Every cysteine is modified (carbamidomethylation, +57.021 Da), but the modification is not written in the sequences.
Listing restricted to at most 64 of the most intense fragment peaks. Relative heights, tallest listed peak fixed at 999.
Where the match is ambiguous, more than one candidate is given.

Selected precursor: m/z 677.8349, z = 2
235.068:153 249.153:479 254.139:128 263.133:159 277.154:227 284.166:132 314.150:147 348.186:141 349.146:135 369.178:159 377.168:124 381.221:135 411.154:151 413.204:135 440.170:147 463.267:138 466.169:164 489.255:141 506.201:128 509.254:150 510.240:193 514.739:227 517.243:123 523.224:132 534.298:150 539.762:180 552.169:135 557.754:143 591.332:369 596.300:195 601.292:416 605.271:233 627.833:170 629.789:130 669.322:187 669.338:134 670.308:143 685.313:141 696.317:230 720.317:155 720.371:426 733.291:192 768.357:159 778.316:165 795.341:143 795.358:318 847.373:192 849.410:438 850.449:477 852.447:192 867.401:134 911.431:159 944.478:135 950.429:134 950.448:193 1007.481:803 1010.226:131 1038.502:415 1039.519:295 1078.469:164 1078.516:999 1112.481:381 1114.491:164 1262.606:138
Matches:
- YLAGTEEGHIHK (confidence 99%)
Elemental formula: C60H91N17O19; Calculated mass: 1353.6677 Da; Share of listed intensity explained: 34%; Termini: one end was not made by the enzyme
Fragment assignments: a2 249.153, b2 277.154, y2 284.166, b3 348.186, y10++ 539.762, y5 591.332, y11++ 596.300, parent-NH3++ 669.322, y6 720.371, y7 849.410, y8 950.448, y9 1007.481, y10 1078.516

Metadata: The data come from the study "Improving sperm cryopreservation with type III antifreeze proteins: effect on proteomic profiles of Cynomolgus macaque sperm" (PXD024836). Washed sperm were sonicated in lysis buffer, and protein was quantified by BCA and digested with trypsin. Peptides were separated on a 25 cm C18 column with a nanoElute UHPLC and analysed label-free on a timsTOF Pro in PASEF mode. Sample details: organism: Macaca fascicularis; material: sperm. Proteins were subjected to digestion with trypsin. The mass spectrometer used for acquisition was timsTOF Pro.